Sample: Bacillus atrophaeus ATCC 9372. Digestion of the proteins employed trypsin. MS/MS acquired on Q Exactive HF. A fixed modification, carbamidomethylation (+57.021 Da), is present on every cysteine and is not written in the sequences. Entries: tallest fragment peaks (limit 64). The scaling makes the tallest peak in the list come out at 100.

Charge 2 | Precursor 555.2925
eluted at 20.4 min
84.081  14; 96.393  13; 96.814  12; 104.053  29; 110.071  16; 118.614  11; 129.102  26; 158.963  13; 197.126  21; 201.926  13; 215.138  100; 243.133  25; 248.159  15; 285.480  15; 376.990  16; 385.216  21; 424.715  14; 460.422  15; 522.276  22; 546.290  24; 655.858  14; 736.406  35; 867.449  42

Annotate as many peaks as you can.
248.159  y2+ +TK
385.216  y3+ +H
522.276  y4+ +H
736.406  y6+ +TL
867.449  y7+ +M
243.133  b2+ +EI
129.102  y1-H2O+
215.138  a2+
84.081  imm(K-NH3)
104.053  imm(M)
110.071  imm(H)

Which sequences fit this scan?
EIMTLHHTK (99%)